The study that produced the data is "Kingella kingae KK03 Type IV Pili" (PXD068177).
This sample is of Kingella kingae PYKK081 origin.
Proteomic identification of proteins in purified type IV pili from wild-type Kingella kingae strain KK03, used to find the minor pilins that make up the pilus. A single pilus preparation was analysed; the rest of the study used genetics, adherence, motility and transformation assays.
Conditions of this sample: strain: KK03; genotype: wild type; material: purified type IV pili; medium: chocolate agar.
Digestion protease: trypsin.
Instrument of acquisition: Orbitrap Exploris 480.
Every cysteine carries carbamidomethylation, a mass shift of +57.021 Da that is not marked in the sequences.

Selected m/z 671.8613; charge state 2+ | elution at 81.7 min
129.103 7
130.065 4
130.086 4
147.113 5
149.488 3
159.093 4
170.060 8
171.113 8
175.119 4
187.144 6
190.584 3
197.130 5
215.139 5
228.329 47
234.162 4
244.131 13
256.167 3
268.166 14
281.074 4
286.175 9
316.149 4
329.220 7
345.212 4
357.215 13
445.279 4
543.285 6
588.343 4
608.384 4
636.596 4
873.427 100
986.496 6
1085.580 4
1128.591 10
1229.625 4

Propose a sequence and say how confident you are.
1) ITAAIPYFGYAR: 99%

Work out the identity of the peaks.
m/z 175.119: y1
m/z 873.427: y7
m/z 986.496: y8
m/z 1128.591: y10
m/z 1229.625: y11
m/z 215.139: b2
m/z 286.175: b3
m/z 357.215: b4
m/z 197.130: b2-H2O
m/z 268.166: b3-H2O
m/z 187.144: a2
m/z 329.220: a4
m/z 244.131: internal TAA
m/z 256.167: internal AAI

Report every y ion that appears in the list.
y1, y7, y8, y10 and y11.

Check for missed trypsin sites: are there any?
None were missed.

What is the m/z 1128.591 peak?
The identity of the m/z 1128.591 peak is y10: the last 10 residues (AAIPYFGYAR), charge 1+.

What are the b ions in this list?
b2, b3 and b4.